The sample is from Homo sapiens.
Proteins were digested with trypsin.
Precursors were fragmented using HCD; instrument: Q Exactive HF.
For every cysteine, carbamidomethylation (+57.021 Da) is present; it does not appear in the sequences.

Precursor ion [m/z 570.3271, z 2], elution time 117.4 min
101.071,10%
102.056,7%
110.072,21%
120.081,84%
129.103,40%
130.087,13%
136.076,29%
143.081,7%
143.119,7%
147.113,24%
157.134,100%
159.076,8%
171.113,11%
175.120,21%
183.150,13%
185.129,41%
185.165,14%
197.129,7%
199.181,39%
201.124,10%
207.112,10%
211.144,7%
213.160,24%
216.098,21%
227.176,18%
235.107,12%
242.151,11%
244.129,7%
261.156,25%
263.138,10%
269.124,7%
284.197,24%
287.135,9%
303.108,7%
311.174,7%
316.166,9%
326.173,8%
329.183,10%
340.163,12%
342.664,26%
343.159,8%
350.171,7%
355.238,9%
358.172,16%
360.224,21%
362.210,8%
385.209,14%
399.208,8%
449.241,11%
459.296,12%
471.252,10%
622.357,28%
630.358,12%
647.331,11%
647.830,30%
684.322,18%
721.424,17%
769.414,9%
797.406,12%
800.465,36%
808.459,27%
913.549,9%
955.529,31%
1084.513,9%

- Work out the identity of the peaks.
  147.113 y1, 261.156 y2, 360.224 y3, 459.296 y4, 622.357 y5, 721.424 y6, 808.459 y7, 955.529 y8, 185.129 b2, 129.103 y1-H2O, 130.087 y1-NH3, 244.129 y2-NH3, 157.134 a2, 207.112 internal-FS-CO, 235.107 internal-FS, 263.138 internal-VY, 350.171 internal-SVY, 362.210 internal-VYV, 449.241 internal-SVYV, 120.081 imm(F), 136.076 imm(Y)

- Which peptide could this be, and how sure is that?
  AIFSVYVVNK
Match probability: 0.99
Likely interfering peptide: FRHENIIGINDIIR, 3+, precursor 570.65. Ions: 175.120 y1, 630.358 y5, 684.322 b5, 797.406 b6, 800.465 y7, 913.549 y8